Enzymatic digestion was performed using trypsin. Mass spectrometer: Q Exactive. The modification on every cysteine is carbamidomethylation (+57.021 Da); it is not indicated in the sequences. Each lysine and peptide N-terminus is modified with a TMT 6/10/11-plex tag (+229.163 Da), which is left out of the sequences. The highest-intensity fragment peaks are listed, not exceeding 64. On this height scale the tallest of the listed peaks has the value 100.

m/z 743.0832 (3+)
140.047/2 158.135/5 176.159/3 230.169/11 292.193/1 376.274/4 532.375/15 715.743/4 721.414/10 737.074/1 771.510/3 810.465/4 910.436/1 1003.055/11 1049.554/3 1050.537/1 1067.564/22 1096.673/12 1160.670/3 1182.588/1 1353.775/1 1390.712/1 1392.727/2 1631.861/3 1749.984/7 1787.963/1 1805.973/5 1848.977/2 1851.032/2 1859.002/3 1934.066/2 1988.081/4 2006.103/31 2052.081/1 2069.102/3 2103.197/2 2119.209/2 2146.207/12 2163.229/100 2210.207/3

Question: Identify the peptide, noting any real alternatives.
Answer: {"M[Oxidation]TKPLDQEYDRK": "confident, 99%"}

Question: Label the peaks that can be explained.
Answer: tag ion at 230.17, y1+ at 376.27, y2+ at 532.38, p-H2O+++ at 737.07, b3-CH4SO+ at 771.51, y4+ at 810.47, y6-H2O+ at 1049.55, y6-NH3+ at 1050.54, y6+ at 1067.56, b6-CH4SO+ at 1096.67, b6+ at 1160.67, y7+ at 1182.59, b8-CH4SO+ at 1353.78, y9+ at 1392.73, b10-CH4SO+ at 1631.86, y10+ at 1749.98, b11-CH4SO+ at 1787.96, y11+ at 1851.03

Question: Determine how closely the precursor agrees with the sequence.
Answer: The mass error is -0.4 ppm, as the calculated m/z is 743.0835.

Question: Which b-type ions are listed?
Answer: b6.

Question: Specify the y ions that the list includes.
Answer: y1, y2, y4, y6, y7, y9, y10 and y11.